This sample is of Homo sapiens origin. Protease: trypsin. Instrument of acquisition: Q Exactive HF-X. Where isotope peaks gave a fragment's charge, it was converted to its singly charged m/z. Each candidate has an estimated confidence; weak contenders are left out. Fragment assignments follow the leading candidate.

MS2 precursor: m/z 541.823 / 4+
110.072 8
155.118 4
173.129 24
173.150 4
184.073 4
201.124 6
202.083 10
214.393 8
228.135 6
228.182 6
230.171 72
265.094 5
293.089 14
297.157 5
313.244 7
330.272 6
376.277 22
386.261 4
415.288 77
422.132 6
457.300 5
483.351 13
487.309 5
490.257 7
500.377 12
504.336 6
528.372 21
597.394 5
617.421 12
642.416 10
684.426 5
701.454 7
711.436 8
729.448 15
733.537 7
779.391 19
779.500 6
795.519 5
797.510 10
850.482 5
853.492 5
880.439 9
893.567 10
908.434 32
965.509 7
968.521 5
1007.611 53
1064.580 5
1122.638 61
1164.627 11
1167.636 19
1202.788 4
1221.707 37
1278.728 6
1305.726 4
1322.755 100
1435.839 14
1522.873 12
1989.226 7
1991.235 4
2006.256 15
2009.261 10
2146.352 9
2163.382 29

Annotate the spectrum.
376.28: y1+ +K[+229.1629]
733.54: y2+ +K[+229.1629]
893.57: y3+ +C[+57.0215]
1007.61: y4+ +N
1122.64: y5+ +D
1221.71: y6+ +V
1322.76: y7+ +T
1435.84: y8+ +I
1522.87: y9+ +S
415.29: b2+ +GK[+229.1629]
528.37: b3+ +I
642.42: b4+ +N
729.45: b5+ +S
1305.73: y7-NH3+
711.44: b5-H2O+
500.38: a3+
701.45: a5+
173.13: int SI-CO
184.07: int NS-H2O
201.12: int SI
202.08: int NS
228.14: int IN
230.17: cleaved tag

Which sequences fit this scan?
1. GK[+229.1629]INSITVDNC[+57.0215]K[+229.1629]K[+229.1629] - 98%

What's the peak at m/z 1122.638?
The ion y5+ accounts for m/z 1122.638: the last 5 residues (DNCKK), charge 1+.

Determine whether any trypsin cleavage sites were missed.
2 altogether: after K2 and K12.

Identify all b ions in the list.
b2, b3, b4 and b5.